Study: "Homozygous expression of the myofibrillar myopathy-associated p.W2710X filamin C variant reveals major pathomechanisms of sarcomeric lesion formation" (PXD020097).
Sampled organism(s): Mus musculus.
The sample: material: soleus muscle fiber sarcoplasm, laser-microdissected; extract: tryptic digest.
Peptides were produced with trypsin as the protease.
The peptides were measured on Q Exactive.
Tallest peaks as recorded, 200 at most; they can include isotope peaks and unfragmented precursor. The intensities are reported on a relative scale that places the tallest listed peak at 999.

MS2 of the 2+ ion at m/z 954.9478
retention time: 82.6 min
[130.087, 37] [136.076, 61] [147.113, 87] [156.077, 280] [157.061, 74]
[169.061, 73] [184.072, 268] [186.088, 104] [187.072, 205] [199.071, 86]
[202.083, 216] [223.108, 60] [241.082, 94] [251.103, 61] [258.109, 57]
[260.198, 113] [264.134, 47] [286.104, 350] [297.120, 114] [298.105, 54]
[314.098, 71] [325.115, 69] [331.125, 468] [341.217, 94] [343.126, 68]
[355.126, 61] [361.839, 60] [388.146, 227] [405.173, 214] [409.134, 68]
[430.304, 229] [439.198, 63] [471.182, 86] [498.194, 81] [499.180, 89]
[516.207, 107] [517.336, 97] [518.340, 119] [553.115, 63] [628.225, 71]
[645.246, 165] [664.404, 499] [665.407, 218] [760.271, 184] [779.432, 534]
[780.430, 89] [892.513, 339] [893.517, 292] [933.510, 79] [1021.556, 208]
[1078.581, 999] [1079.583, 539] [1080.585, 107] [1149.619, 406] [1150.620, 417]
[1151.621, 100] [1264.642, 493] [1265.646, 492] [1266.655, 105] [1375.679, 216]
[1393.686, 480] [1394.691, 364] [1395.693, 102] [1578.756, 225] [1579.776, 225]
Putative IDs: {"[Carbamidomethyl]-SGEGQEDAGELDFSGLLK": "70%"}
Precursor neutral mass: 1907.881 Da
Fragment ions: y1-NH3 at 130.087, y1 at 147.113, internal GE-H2O at 169.061, b2-H2O at 184.072, internal GQ at 186.088, internal GE at 187.072, b2 at 202.083, internal QE at 258.109, y2 at 260.198, b3 at 331.125, b4 at 388.146, y4 at 430.304, b5-H2O at 498.194, b5-NH3 at 499.180, b5 at 516.207, y5 at 517.336, b6-NH3 at 628.225, b6 at 645.246, y6 at 664.404, y6 isotope at 665.407, b7 at 760.271, y7 at 779.432, y7 isotope at 780.430, y8 at 892.513, y8 isotope at 893.517, y9 at 1021.556, y10 at 1078.581, y10 isotope at 1079.583, y10 2nd isotope at 1080.585, y11 at 1149.619, y11 isotope at 1150.620, y11 2nd isotope at 1151.621, y12 at 1264.642, y12 isotope at 1265.646, y12 2nd isotope at 1266.655, y13-H2O at 1375.679, y13 at 1393.686, y13 isotope at 1394.691, y13 2nd isotope at 1395.693, y15 at 1578.756